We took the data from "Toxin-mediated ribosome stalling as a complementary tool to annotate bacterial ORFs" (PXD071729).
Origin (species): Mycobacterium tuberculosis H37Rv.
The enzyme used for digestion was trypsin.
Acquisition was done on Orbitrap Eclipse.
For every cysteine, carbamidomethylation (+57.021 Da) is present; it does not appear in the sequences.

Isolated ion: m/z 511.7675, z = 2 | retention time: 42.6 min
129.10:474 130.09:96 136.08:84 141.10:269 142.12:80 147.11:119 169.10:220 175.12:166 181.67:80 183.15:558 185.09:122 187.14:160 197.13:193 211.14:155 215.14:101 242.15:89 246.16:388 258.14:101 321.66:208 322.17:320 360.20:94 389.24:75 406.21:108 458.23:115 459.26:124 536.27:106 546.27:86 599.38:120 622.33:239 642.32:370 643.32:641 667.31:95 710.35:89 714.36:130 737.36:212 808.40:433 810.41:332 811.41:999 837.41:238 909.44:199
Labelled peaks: immonium Y = 136.08, y1 = 175.12, a2 = 187.14, b2-H2O = 197.13, b2 = 215.14, y3 = 360.20, y5 = 622.33, y6 = 737.36, y7 = 808.40, y8 = 909.44
Top candidate: LTADYVANR - 99%
Calculated mass: 1021.5193 Da | Explained intensity: 21% | Bond coverage: 6 of 8 | Protein: Acyl-CoA dehydrogenase FadE28 (fadE28, P71857) | Position in protein: 219-227 | Observed mass: 1021.520 Da